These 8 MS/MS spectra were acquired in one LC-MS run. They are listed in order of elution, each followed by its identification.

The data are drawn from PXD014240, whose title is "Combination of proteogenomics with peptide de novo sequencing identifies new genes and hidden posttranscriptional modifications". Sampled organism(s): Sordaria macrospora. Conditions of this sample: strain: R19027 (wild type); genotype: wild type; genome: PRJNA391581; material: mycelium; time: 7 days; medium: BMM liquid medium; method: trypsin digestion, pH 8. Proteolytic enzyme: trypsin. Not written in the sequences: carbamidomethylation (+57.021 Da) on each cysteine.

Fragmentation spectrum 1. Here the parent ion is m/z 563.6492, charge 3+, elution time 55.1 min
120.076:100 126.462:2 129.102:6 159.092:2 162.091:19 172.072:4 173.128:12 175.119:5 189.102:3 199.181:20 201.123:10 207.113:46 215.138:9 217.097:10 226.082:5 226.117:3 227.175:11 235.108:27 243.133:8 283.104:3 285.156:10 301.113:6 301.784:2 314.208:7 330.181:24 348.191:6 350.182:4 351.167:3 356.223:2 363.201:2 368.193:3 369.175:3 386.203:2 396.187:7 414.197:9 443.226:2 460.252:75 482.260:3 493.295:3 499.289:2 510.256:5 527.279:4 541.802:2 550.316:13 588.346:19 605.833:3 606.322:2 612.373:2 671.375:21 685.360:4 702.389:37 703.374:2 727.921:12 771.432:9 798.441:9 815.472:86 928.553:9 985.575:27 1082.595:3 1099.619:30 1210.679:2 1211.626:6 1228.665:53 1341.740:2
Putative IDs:
1) FSLLENGILNKPSTR [99%]
Formula: C75H125N21O23
Intensity explained: 78%
Organism: Sordaria macrospora
Assigned peaks:
120.076 100 unassigned
126.462 2 unassigned
129.102 6 unassigned
159.092 2 unassigned
162.091 19 unassigned
172.072 4 int. NG
173.128 12 int. SL-CO
175.119 5 y1
189.102 3 unassigned
199.181 20 int. LL-CO
201.123 10 int. SL
207.113 46 a2
215.138 9 int. LE-CO
217.097 10 b2-H2O
226.082 5 unassigned
226.117 3 unassigned
227.175 11 int. LL
235.108 27 b2
243.133 8 int. LE
283.104 3 int. ENG-H2O
285.156 10 int. NGI
301.113 6 int. ENG
301.784 2 unassigned
314.208 7 int. SLL
330.181 24 b3-H2O
348.191 6 b3
350.182 4 unassigned
351.167 3 unassigned
356.223 2 unassigned
363.201 2 y3
368.193 3 unassigned
369.175 3 unassigned
386.203 2 unassigned
396.187 7 unassigned
414.197 9 int. LENG
443.226 2 y4-NH3
460.252 75 y4
482.260 3 unassigned
493.295 3 y9++
499.289 2 unassigned
510.256 5 unassigned
527.279 4 unassigned
541.802 2 y10-NH3++
550.316 13 y10++
588.346 19 y5
605.833 3 y11-H2O++
606.322 2 y11-NH3++
612.373 2 unassigned
671.375 21 y12++
685.360 4 y6-NH3
702.389 37 y6
703.374 2 unassigned
727.921 12 y13++
771.432 9 y14++
798.441 9 y7-NH3
815.472 86 y7
928.553 9 y8
985.575 27 y9
1082.595 3 y10-NH3
1099.619 30 y10
1210.679 2 unassigned
1211.626 6 y11-NH3
1228.665 53 y11
1341.740 2 y12

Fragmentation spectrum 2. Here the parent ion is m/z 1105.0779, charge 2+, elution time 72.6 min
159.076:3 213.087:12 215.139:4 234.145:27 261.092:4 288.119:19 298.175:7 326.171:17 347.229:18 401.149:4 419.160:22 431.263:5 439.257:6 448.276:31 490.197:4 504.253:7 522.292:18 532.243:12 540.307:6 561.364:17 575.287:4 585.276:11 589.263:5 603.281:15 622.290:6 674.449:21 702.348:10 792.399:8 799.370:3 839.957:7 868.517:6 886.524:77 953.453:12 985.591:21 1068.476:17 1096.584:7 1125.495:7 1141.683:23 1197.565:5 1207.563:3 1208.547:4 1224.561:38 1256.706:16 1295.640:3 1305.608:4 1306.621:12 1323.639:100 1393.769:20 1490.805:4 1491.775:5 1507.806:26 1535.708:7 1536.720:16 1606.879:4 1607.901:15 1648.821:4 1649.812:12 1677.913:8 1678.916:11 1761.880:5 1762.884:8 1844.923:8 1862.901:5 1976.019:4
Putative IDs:
1) TGEMIAVNHDGVVPDILTLSK [99%]
Formula: C96H161N25O32S
Intensity explained: 81%
Organism: Sordaria macrospora
Assigned peaks:
159.076 3 b2
213.087 12 int. PD
215.139 4 int. LT
234.145 27 y2
261.092 4 int. EM
288.119 19 b3
298.175 7 unassigned
326.171 17 int. PDI
347.229 18 y3
401.149 4 b4-H2O
419.160 22 b4
431.263 5 unassigned
439.257 6 int. PDIL
448.276 31 y4
490.197 4 unassigned
504.253 7 unassigned
522.292 18 unassigned
532.243 12 b5
540.307 6 unassigned
561.364 17 y5
575.287 4 a6
585.276 11 b6-H2O
589.263 5 unassigned
603.281 15 b6
622.290 6 unassigned
674.449 21 y6
702.348 10 b7
792.399 8 unassigned
799.370 3 b8-NH3
839.957 7 unassigned
868.517 6 y8-H2O
886.524 77 y8
953.453 12 b9
985.591 21 y9
1068.476 17 b10
1096.584 7 unassigned
1125.495 7 b11
1141.683 23 y11
1197.565 5 unassigned
1207.563 3 unassigned
1208.547 4 unassigned
1224.561 38 b12
1256.706 16 y12
1295.640 3 a13
1305.608 4 unassigned
1306.621 12 b13-NH3
1323.639 100 b13
1393.769 20 y13
1490.805 4 unassigned
1491.775 5 unassigned
1507.806 26 y14
1535.708 7 b15
1536.720 16 unassigned
1606.879 4 y15
1607.901 15 unassigned
1648.821 4 unassigned
1649.812 12 unassigned
1677.913 8 y16
1678.916 11 y16 13C
1761.880 5 b17
1762.884 8 b17 13C
1844.923 8 b18-H2O
1862.901 5 unassigned
1976.019 4 b19

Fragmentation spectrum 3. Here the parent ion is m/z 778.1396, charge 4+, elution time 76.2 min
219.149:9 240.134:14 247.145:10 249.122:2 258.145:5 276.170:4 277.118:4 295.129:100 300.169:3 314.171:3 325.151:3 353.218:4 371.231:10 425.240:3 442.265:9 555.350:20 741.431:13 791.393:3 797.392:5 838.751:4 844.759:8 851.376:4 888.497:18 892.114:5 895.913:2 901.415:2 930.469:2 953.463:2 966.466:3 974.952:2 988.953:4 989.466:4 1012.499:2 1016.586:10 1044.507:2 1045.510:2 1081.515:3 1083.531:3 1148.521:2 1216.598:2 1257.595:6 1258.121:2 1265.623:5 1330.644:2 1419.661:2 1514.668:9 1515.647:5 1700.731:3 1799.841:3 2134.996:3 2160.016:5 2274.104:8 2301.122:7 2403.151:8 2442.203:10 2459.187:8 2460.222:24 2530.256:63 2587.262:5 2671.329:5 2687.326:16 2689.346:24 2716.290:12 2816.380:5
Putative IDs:
1) KEIALWFKPEELNQWNHHSAAWVFE [99%]
Formula: C148H205N37O38
Intensity explained: 62%
Organism: Sordaria macrospora
Assigned peaks:
219.149 9 int. VF-CO
240.134 14 b2-H2O
247.145 10 int. VF
249.122 2 unassigned
258.145 5 b2
276.170 4 int. FK
277.118 4 y2-H2O
295.129 100 y2
300.169 3 int. LW
314.171 3 int. EIA
325.151 3 unassigned
353.218 4 b3-H2O
371.231 10 b3
425.240 3 b4-NH3
442.265 9 b4
555.350 20 b5
741.431 13 b6
791.393 3 unassigned
797.392 5 unassigned
838.751 4 unassigned
844.759 8 unassigned
851.376 4 unassigned
888.497 18 b7
892.114 5 unassigned
895.913 2 unassigned
901.415 2 unassigned
930.469 2 unassigned
953.463 2 unassigned
966.466 3 unassigned
974.952 2 unassigned
988.953 4 unassigned
989.466 4 unassigned
1012.499 2 unassigned
1016.586 10 b8
1044.507 2 unassigned
1045.510 2 unassigned
1081.515 3 unassigned
1083.531 3 unassigned
1148.521 2 unassigned
1216.598 2 unassigned
1257.595 6 unassigned
1258.121 2 unassigned
1265.623 5 b21++
1330.644 2 unassigned
1419.661 2 unassigned
1514.668 9 unassigned
1515.647 5 unassigned
1700.731 3 unassigned
1799.841 3 unassigned
2134.996 3 unassigned
2160.016 5 unassigned
2274.104 8 unassigned
2301.122 7 b18
2403.151 8 unassigned
2442.203 10 b20-NH3
2459.187 8 b20
2460.222 24 unassigned
2530.256 63 b21
2587.262 5 unassigned
2671.329 5 unassigned
2687.326 16 unassigned
2689.346 24 unassigned
2716.290 12 b22
2816.380 5 unassigned

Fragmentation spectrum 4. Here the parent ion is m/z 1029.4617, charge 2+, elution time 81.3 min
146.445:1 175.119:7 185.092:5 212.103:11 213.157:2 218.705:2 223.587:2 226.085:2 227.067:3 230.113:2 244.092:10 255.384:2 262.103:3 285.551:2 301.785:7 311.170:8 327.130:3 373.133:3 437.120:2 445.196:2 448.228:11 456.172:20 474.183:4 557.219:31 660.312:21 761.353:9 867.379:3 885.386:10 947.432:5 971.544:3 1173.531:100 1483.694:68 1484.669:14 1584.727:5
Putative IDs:
1) [+42.0106]-SDQTTPNVPEWTPDSWR [99%]
Formula: C90H128N24O32
Intensity explained: 87%
Organism: Sordaria macrospora
Assigned peaks:
146.445 1 unassigned
175.119 7 y1
185.092 5 unassigned
212.103 11 int. PN
213.157 2 unassigned
218.705 2 unassigned
223.587 2 unassigned
226.085 2 unassigned
227.067 3 b2-H2O
230.113 2 int. QT
244.092 10 int. DQ
255.384 2 unassigned
262.103 3 unassigned
285.551 2 unassigned
301.785 7 unassigned
311.170 8 int. PNV
327.130 3 unassigned
373.133 3 b3
437.120 2 unassigned
445.196 2 unassigned
448.228 11 y3
456.172 20 b4-H2O
474.183 4 b4
557.219 31 b5-H2O
660.312 21 y5
761.353 9 y6
867.379 3 b8-H2O
885.386 10 b8
947.432 5 y7
971.544 3 unassigned
1173.531 100 y9
1483.694 68 y12
1484.669 14 unassigned
1584.727 5 y13

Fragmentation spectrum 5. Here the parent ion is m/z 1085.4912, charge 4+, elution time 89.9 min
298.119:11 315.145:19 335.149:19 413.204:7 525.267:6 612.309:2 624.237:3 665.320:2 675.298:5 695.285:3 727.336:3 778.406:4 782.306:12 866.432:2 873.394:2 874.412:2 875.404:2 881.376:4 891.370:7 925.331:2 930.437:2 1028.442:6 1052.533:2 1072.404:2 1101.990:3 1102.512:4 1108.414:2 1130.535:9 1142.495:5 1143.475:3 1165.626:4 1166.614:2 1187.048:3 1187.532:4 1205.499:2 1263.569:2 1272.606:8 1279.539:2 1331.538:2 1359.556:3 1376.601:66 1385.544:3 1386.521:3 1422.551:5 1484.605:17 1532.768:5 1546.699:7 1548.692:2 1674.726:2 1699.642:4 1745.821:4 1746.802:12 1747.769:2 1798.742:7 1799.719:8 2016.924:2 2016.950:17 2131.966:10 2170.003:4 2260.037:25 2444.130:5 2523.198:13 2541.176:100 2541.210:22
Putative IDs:
1) WQPSLDFDTDGCYNVPAIGADGTIAQGLPHNFVSASSDCR [99%]
Formula: C187H276N52O64S2
Intensity explained: 59%
Organism: Sordaria macrospora
Assigned peaks:
298.119 11 b2-NH3
315.145 19 b2
335.149 19 y2
413.204 7 int. PSLD
525.267 6 int. PAIGAD
612.309 2 b5
624.237 3 y5
665.320 2 unassigned
675.298 5 int. PSLDFD
695.285 3 y6
727.336 3 b6
778.406 4 unassigned
782.306 12 y7
866.432 2 unassigned
873.394 2 y16++
874.412 2 b7
875.404 2 unassigned
881.376 4 y8
891.370 7 unassigned
925.331 2 unassigned
930.437 2 unassigned
1028.442 6 y9
1052.533 2 unassigned
1072.404 2 unassigned
1101.990 3 unassigned
1102.512 4 unassigned
1108.414 2 unassigned
1130.535 9 y22++
1142.495 5 y10
1143.475 3 unassigned
1165.626 4 unassigned
1166.614 2 unassigned
1187.048 3 y23++
1187.532 4 unassigned
1205.499 2 b10
1263.569 2 unassigned
1272.606 8 unassigned
1279.539 2 y11
1331.538 2 unassigned
1359.556 3 y12-NH3
1376.601 66 y12
1385.544 3 unassigned
1386.521 3 unassigned
1422.551 5 b12
1484.605 17 unassigned
1532.768 5 unassigned
1546.699 7 y14
1548.692 2 unassigned
1674.726 2 unassigned
1699.642 4 b14
1745.821 4 y16
1746.802 12 unassigned
1747.769 2 unassigned
1798.742 7 b15
1799.719 8 unassigned
2016.924 2 unassigned
2016.950 17 y19
2131.966 10 y20
2170.003 4 unassigned
2260.037 25 y22
2444.130 5 y24
2523.198 13 y25-H2O
2541.176 100 unassigned
2541.210 22 y25

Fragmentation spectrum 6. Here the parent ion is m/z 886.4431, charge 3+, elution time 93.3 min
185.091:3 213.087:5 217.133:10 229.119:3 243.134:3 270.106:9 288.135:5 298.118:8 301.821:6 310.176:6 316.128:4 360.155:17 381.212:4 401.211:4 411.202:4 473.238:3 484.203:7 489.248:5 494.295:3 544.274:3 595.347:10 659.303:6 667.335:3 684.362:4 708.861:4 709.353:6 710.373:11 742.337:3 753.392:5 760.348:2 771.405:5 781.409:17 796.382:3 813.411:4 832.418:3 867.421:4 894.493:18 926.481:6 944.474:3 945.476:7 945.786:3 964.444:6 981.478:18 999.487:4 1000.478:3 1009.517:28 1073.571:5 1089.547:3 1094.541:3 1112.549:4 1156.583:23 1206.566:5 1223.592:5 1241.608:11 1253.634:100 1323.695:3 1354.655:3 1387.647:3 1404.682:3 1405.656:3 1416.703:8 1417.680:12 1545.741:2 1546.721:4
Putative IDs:
1) EWLDKVNNLEYPFDLADTLAYK [99%]
Formula: C124H181N27O38
Intensity explained: 71%
Organism: Sordaria macrospora
Assigned peaks:
185.091 3 unassigned
213.087 5 unassigned
217.133 10 unassigned
229.119 3 int. LD
243.134 3 int. LE
270.106 9 unassigned
288.135 5 a2
298.118 8 b2-H2O
301.821 6 unassigned
310.176 6 y2
316.128 4 b2
360.155 17 int. PFD
381.212 4 y3
401.211 4 a3
411.202 4 b3-H2O
473.238 3 int. PFDL
484.203 7 unassigned
489.248 5 unassigned
494.295 3 y4
544.274 3 int. PFDLA
595.347 10 y5
659.303 6 int. PFDLAD
667.335 3 unassigned
684.362 4 unassigned
708.861 4 y12++
709.353 6 unassigned
710.373 11 y6
742.337 3 unassigned
753.392 5 b6-H2O
760.348 2 unassigned
771.405 5 b6
781.409 17 y7
796.382 3 unassigned
813.411 4 unassigned
832.418 3 unassigned
867.421 4 b7-H2O
894.493 18 y8
926.481 6 unassigned
944.474 3 unassigned
945.476 7 unassigned
945.786 3 unassigned
964.444 6 unassigned
981.478 18 b8-H2O
999.487 4 b8
1000.478 3 unassigned
1009.517 28 y9
1073.571 5 unassigned
1089.547 3 unassigned
1094.541 3 unassigned
1112.549 4 unassigned
1156.583 23 y10
1206.566 5 unassigned
1223.592 5 b10-H2O
1241.608 11 b10
1253.634 100 y11
1323.695 3 unassigned
1354.655 3 unassigned
1387.647 3 b11-NH3
1404.682 3 b11
1405.656 3 unassigned
1416.703 8 y12
1417.680 12 unassigned
1545.741 2 y13
1546.721 4 unassigned

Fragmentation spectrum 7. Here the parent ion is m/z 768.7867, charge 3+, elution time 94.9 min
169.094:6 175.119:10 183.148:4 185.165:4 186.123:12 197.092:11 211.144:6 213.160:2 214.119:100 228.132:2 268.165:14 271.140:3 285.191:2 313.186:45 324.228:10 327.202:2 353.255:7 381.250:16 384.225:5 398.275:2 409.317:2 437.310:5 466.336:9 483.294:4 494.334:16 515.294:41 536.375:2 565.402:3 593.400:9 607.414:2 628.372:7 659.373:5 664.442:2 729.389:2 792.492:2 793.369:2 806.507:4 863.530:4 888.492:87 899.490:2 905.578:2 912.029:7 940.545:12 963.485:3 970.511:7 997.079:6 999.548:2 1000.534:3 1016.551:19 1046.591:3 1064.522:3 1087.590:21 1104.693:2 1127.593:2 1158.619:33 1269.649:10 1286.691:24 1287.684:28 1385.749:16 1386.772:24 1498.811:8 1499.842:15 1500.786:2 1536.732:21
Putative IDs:
1) VNVLGPLLLVQAAQPYLPKDR [99%]
Formula: C107H178N28O28
Intensity explained: 74%
Organism: Sordaria macrospora
Assigned peaks:
169.094 6 unassigned
175.119 10 y1
183.148 4 int. PL-CO
185.165 4 int. VL-CO
186.123 12 a2
197.092 11 b2-NH3
211.144 6 int. PL
213.160 2 int. VL
214.119 100 b2
228.132 2 int. VQ
268.165 14 int. LGP
271.140 3 int. QAA
285.191 2 a3
313.186 45 b3
324.228 10 int. PLL
327.202 2 int. NVL
353.255 7 unassigned
381.250 16 int. LGPL
384.225 5 int. NVLG
398.275 2 unassigned
409.317 2 unassigned
437.310 5 int. PLLL
466.336 9 unassigned
483.294 4 b5
494.334 16 unassigned
515.294 41 y4
536.375 2 unassigned
565.402 3 unassigned
593.400 9 unassigned
607.414 2 unassigned
628.372 7 y5
659.373 5 unassigned
664.442 2 int. PLLLVQ
729.389 2 unassigned
792.492 2 unassigned
793.369 2 unassigned
806.507 4 b8
863.530 4 unassigned
888.492 87 y7
899.490 2 unassigned
905.578 2 unassigned
912.029 7 unassigned
940.545 12 unassigned
963.485 3 unassigned
970.511 7 unassigned
997.079 6 unassigned
999.548 2 unassigned
1000.534 3 unassigned
1016.551 19 y8
1046.591 3 unassigned
1064.522 3 unassigned
1087.590 21 y9
1104.693 2 unassigned
1127.593 2 unassigned
1158.619 33 y10
1269.649 10 y11-NH3
1286.691 24 y11
1287.684 28 y11 13C
1385.749 16 y12
1386.772 24 unassigned
1498.811 8 unassigned
1499.842 15 unassigned
1500.786 2 unassigned
1536.732 21 unassigned

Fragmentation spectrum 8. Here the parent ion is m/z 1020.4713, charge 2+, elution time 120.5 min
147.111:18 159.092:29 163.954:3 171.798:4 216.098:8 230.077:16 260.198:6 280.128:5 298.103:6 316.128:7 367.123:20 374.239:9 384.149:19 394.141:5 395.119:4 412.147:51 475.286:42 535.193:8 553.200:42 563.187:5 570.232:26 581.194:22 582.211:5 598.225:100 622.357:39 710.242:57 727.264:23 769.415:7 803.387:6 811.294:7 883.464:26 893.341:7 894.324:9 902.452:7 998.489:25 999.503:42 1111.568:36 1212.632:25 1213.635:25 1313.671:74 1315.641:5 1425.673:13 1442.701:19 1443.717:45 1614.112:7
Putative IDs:
1) [-17.0265]-QADNWETTLDNFFTNIK [99%]
Formula: C92H130N22O31
Intensity explained: 77%
Organism: Sordaria macrospora
Assigned peaks:
147.111 18 y1
159.092 29 imm. W
163.954 3 unassigned
171.798 4 unassigned
216.098 8 int. TN
230.077 16 int. DN
260.198 6 y2
280.128 5 unassigned
298.103 6 b3
316.128 7 int. WE
367.123 20 unassigned
374.239 9 y3
384.149 19 a4
394.141 5 b4-H2O
395.119 4 b4-NH3
412.147 51 b4
475.286 42 y4
535.193 8 unassigned
553.200 42 unassigned
563.187 5 unassigned
570.232 26 a5
581.194 22 b5-NH3
582.211 5 unassigned
598.225 100 b5
622.357 39 y5
710.242 57 b6-NH3
727.264 23 b6
769.415 7 y6
803.387 6 unassigned
811.294 7 b7-NH3
883.464 26 y7
893.341 7 unassigned
894.324 9 unassigned
902.452 7 unassigned
998.489 25 y8
999.503 42 unassigned
1111.568 36 y9
1212.632 25 y10
1213.635 25 y10 13C
1313.671 74 y11
1315.641 5 unassigned
1425.673 13 y12-NH3
1442.701 19 y12
1443.717 45 unassigned
1614.112 7 unassigned